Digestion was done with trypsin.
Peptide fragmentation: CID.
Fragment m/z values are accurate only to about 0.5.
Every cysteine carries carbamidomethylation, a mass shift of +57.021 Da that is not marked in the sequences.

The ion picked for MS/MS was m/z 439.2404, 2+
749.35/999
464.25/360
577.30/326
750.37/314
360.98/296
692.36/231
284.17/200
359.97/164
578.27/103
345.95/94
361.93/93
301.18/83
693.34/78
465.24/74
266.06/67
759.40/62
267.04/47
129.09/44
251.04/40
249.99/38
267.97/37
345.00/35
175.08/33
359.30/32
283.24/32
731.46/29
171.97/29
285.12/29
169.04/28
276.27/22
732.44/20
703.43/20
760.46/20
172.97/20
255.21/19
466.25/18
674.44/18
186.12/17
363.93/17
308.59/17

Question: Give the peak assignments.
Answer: 169.04 is b2-NH3, 175.08 is y1, 186.12 is b2, 276.27 is y2, 283.24 is b3-H2O, 284.17 is b3-NH3, 301.18 is b3, 464.25 is y4, 465.24 is y4 isotope, 577.30 is y5, 578.27 is y5 isotope, 692.36 is y6, 693.34 is y6 isotope, 703.43 is b7, 731.46 is y7-H2O, 749.35 is y7, 750.37 is y7 isotope

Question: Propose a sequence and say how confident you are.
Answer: KGDLSTTR 99%